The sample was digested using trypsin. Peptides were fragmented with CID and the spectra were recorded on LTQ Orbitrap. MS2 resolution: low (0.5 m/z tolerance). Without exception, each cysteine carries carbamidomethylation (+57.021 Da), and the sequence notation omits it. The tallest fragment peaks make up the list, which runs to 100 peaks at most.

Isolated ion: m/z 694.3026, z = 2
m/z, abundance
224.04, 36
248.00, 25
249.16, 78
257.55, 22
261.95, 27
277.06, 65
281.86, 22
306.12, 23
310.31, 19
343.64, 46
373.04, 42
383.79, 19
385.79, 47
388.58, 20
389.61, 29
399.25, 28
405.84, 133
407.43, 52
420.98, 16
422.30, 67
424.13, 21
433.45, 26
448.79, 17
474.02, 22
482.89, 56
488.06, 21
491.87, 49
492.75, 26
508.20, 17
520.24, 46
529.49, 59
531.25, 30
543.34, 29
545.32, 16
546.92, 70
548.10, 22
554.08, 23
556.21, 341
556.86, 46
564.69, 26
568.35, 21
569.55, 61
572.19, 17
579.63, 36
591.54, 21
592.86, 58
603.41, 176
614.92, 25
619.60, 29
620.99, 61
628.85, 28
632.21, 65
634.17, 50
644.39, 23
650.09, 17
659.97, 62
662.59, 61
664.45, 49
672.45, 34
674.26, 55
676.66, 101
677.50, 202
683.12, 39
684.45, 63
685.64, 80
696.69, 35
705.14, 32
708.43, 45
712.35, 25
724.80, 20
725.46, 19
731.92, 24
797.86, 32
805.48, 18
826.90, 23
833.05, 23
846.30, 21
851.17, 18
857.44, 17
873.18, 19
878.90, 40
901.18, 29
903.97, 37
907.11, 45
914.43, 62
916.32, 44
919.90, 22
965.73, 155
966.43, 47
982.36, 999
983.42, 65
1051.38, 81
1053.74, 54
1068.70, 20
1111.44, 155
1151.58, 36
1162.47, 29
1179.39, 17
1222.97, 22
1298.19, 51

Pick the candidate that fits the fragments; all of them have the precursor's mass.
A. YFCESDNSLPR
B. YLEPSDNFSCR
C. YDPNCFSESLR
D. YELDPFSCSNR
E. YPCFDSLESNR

B, YLEPSDNFSCR. b and y ions matched to peaks: 1 for A, 14 for B, 2 for C, 5 for D and 5 for E.

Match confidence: secure
Identified fragments: 249.16 [a2]; 277.06 [b2]; 405.84 [b3]; 422.30 [y3]; 556.21 [y9^2+]; 705.14 [b6]; 966.43 [b8]; 982.36 [y8]; 983.42 [y8 isotope]; 1111.44 [y9]